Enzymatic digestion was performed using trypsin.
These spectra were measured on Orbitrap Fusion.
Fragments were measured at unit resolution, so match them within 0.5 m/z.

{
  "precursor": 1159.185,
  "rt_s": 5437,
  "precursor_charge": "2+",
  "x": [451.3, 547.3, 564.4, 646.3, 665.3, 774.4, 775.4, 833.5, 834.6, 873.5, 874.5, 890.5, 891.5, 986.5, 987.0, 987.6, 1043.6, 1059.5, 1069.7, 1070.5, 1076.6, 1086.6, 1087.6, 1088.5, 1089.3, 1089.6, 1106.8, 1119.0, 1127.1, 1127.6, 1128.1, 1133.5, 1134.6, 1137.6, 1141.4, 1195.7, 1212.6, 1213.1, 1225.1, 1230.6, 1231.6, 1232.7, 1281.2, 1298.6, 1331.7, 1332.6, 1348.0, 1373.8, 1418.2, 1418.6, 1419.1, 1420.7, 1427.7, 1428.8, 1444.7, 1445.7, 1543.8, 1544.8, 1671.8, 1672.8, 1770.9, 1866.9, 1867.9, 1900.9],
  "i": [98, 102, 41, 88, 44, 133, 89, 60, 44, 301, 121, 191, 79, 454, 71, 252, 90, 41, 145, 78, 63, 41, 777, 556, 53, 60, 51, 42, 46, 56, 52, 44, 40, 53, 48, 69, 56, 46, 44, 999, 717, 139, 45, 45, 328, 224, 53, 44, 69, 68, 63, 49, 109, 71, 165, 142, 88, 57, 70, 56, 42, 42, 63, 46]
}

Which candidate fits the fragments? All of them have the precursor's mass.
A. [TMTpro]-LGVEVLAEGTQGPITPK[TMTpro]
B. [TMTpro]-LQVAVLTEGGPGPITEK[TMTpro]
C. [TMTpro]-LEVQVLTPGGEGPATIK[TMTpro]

C ([TMTpro]-LEVQVLTPGGEGPATIK[TMTpro]). Matches among the b and y ions: 4 for A, 4 for B and 22 for C.

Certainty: 99%
Annotated peaks:
  1230.6 y10
  1087.6 b7
  1231.6 y10 isotope
  1088.5 b7 isotope
  986.5 b6
  1331.7 y11
  873.5 b5
  1332.6 y11 isotope
  890.5 y6
  1444.7 y12
  1069.7 b7-H2O
  1445.7 y12 isotope
  774.4 b4
  874.5 b5 isotope
  1427.7 b11
  547.3 b2
  451.3 y1
  646.3 b3
  1543.8 y13
  891.5 y6 isotope
  1428.8 b11 isotope
  1671.8 y14
  1076.6 y8
  833.5 y5
  1544.8 y13 isotope
  1212.6 y10-H2O
  1672.8 y14 isotope
  1298.6 b10
  1133.5 y9
  665.3 y3
  1770.9 y15
  1866.9 b16
  564.4 y2
  1134.6 y9 isotope